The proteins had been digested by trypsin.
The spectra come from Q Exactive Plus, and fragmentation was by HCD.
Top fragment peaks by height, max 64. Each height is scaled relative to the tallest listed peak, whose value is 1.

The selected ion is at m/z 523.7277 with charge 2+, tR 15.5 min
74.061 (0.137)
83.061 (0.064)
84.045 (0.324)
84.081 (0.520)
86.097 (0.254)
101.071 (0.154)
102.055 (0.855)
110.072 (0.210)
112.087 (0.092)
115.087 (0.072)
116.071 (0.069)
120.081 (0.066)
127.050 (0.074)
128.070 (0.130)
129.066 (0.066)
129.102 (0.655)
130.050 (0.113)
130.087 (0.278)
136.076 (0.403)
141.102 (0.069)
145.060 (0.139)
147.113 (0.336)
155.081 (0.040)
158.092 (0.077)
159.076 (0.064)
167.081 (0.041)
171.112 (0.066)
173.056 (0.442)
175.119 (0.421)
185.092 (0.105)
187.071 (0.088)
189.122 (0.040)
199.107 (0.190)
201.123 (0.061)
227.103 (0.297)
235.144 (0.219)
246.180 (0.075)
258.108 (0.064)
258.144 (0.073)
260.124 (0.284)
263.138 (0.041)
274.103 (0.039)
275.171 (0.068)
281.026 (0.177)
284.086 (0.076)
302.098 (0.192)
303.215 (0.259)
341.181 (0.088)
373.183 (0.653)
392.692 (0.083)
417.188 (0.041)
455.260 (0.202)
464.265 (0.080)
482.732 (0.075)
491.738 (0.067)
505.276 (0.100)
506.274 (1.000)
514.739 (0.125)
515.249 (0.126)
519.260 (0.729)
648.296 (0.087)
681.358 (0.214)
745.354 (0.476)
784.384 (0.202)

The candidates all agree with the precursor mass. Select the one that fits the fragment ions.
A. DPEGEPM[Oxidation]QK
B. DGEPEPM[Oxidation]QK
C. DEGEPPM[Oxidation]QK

Answer: B
How many b and y ions match? 4 for A, 8 for B and 6 for C.

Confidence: 0.99
Peak assignments: 84.045 Imm-E-H2O | 84.081 Imm-K-NH3 | 101.071 Imm-Q | 102.055 Imm-E | 129.102 y1-H2O | 130.087 y1-NH3 | 145.060 a2 | 147.113 y1 | 173.056 b2 | 258.144 y2-NH3 | 274.103 a3 | 275.171 y2 | 284.086 b3-H2O | 302.098 b3 | 341.181 y6-CH4SO(2+) | 373.183 y6(2+) | 455.260 y4-CH4SO | 519.260 y4 | 648.296 y5 | 681.358 y6-CH4SO | 745.354 y6